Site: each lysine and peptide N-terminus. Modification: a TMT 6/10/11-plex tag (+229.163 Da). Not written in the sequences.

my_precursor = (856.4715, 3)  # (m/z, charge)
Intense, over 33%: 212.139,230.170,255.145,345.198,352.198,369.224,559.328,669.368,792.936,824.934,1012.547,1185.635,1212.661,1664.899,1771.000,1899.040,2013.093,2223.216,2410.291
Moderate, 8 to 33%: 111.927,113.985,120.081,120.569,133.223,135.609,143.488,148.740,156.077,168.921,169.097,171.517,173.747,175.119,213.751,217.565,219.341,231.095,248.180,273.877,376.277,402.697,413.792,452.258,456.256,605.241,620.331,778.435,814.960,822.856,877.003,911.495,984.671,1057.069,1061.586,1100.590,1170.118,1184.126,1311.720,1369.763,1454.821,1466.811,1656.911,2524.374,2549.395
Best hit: DTLTSRPAQGVVTTLENVSPPR
Posterior probability: 0.99
Runners-up: none in contention
Formula: C107[13C]4H188N31[15N]O37
Calculated mass: 2566.3918 Da
Matched intensity: 51%
Peak assignments:
y1 +R 175.12
y3 +PP 369.22
y4 +S 456.26
y6 +NV 669.37
y8 +LE 911.50
y9 +T 1012.55
y11 +VT 1212.66
y12 +V 1311.72
y16 1664.90
y20++ 1061.59
y21 +T 2223.22
b1 +D 345.20
b3 +TL 559.33
b6++ +TSR 452.26
b12 1454.82
b13++ +T 778.44
b14 +T 1656.91
b16 +LE 1899.04
b17 +N 2013.09
y2-NH3 255.15
y3-NH3 352.20
b10-NH3++ 620.33
PA internal 169.10
whole tag 230.17

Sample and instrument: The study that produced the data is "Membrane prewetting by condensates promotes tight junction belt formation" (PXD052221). The sample material stems from Canis lupus familiaris. Recorded for this sample: strain: MDCK-II. Digest: trypsin. Spectra were acquired on Orbitrap Fusion Lumos.